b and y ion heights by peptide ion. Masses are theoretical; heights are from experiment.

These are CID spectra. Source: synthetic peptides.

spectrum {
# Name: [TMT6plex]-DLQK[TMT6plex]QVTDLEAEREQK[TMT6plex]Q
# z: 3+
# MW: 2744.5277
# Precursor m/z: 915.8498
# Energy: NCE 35
m/z	rel. int.	annotation
345.197	8	b1
458.281	6	b2
459.272	17	y5^2
472.302	4	b4^2
504.334	6	y2
536.332	10	b5^2
559.312	21	y7^2
585.866	6	b6^2
586.340	8	b3
623.833	2	y8^2
632.393	10	y3
636.390	4	b7^2
680.375	100	y9^2
693.903	46	b8^2
737.889	4	y10^2
750.445	8	b9^2
761.435	12	y4
788.412	6	y11^2
814.967	19	b10^2
837.947	6	y12^2
850.485	6	b11^2
901.976	8	y13^2
917.537	2	y5
943.598	8	b4
993.057	10	b13^2
1057.578	17	b14^2
1071.656	8	b5
1080.605	6	y14^2
1117.616	8	y7
1121.608	12	b15^2
1144.634	6	y15^2
1170.725	8	b6
1201.176	13	y16^2
1246.659	4	y8
1271.772	6	b7
1300.237	2	b16^2
1359.743	17	y9
1386.799	54	b8
1474.770	2	y10
1575.818	2	y11
1628.926	8	b10
1674.886	2	y12
1829.006	6	b12
}

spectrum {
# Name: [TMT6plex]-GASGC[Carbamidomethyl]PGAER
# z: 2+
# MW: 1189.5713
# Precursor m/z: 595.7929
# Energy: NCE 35
m/z	rel. int.	annotation
175.119	17	y1
287.192	11	b1
304.162	4	y2
345.155	1	y6^2
358.229	21	b2
375.199	2	y3
417.182	7	y8^2
445.261	15	b3
452.701	1	y9^2
502.282	9	b4
529.273	32	y5
662.313	100	b5
689.304	9	y6
746.325	17	y7
759.366	2	b6
816.387	19	b7
833.357	22	y8
887.424	21	b8
904.394	8	y9
1016.467	49	b9
}

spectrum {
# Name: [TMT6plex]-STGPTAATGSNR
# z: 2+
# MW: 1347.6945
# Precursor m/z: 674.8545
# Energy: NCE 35
m/z	rel. int.	annotation
289.162	18	y2
317.202	79	b1
376.194	12	y3
418.250	70	b2
433.215	30	y4
437.723	12	y9^2
466.233	6	y10^2
475.271	67	b3
534.263	39	y5
572.324	6	b4
605.300	48	y6
744.409	76	b6
777.385	12	y8
815.446	88	b7
874.438	76	y9
916.494	73	b8
931.459	100	y10
973.515	36	b9
1032.507	88	y11
1060.547	21	b10
1174.590	64	b11
}

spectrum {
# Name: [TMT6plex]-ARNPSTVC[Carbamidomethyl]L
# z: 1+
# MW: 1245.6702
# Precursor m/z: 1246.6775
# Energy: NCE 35
m/z	rel. int.	annotation
457.308	54	b2
571.351	100	b3
668.404	3	b4
676.333	14	y6
755.436	13	b5
790.376	7	y7
856.484	23	b6
946.477	30	y8
955.552	89	b7
1115.583	58	b8
}

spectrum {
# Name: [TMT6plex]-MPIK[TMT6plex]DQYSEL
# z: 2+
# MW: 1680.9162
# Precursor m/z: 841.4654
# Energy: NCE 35
m/z	rel. int.	annotation
348.177	1	y3
361.211	31	b1
458.263	1	b2
511.240	1	y4
522.320	85	b5^2
571.348	5	b3
586.349	24	b6^2
612.837	3	y8^2
639.298	5	y5
661.364	6	y9^2
667.881	32	b7^2
711.397	35	b8^2
754.325	1	y6
775.918	100	b9^2
928.605	4	b4
1043.632	19	b5
1111.583	7	y7
1171.691	2	b6
1224.667	1	y8
1321.720	58	y9
}

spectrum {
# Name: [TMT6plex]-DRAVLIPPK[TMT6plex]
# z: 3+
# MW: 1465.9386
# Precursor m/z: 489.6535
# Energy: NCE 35
m/z	rel. int.	annotation
237.168	9	y2^2
251.153	3	b2^2
285.694	80	y3^2
286.671	4	b3^2
336.206	5	b4^2
342.236	1	y4^2
345.197	3	b1
376.276	34	y1
392.748	46	b5^2
449.290	100	b6^2
473.328	62	y2
483.831	3	y7^2
497.816	21	b7^2
561.882	6	y8^2
570.381	74	y3
572.335	2	b3
671.404	2	b4
683.465	4	y4
784.488	15	b5
897.572	36	b6
}

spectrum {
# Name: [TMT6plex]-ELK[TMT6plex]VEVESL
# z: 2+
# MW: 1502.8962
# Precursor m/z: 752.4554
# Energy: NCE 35
m/z	rel. int.	annotation
359.213	7	b1
464.815	10	b4^2
472.297	3	b2
529.337	63	b5^2
578.871	34	b6^2
643.392	100	b7^2
686.908	42	b8^2
829.555	4	b3
928.623	3	b4
1032.614	5	y7
1057.666	5	b5
1145.698	8	y8
1156.734	4	b6
}

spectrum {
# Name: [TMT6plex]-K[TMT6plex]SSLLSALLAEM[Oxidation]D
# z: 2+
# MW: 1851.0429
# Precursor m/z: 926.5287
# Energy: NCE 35
m/z	rel. int.	annotation
281.080	3	y2
410.123	3	y3
481.160	5	y4
537.850	10	b6^2
573.368	36	b7^2
587.428	3	b1
594.244	5	y5
629.910	89	b8^2
674.460	2	b2
686.452	75	b9^2
707.328	3	y6
721.971	57	b10^2
778.365	2	y7
786.492	100	b11^2
860.010	41	b12^2
874.576	10	b4
978.481	2	y9
987.660	13	b5
1074.692	7	b6
1145.729	11	b7
1258.813	23	b8
1371.898	18	b9
1442.935	11	b10
1571.977	5	b11
}

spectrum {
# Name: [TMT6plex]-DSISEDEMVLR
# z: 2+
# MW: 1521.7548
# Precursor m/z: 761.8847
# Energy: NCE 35
m/z	rel. int.	annotation
288.203	2	y2
345.197	24	b1
387.271	2	y3
432.229	15	b2
518.312	30	y4
545.313	18	b3
546.274	2	y9^2
589.790	2	y10^2
632.345	12	b4
647.354	100	y5
876.415	93	b6
891.424	6	y7
978.456	25	y8
1005.457	36	b7
1091.540	10	y9
1136.498	19	b8
1178.572	29	y10
1235.566	19	b9
1348.650	15	b10
}

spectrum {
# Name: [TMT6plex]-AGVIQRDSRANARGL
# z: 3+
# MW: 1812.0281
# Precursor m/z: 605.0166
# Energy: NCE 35
m/z	rel. int.	annotation
345.224	1	y3
416.262	2	y4
422.741	100	y8^2
427.774	4	b6^2
457.297	3	b3
480.254	8	y9^2
485.288	13	b7^2
528.804	6	b8^2
530.305	3	y5
558.305	3	y10^2
570.381	5	b4
601.342	3	y6
698.440	2	b5
699.394	3	b11^2
757.443	2	y7
812.963	4	b13^2
844.475	6	y8
854.541	2	b6
959.502	1	y9
969.568	30	b7
}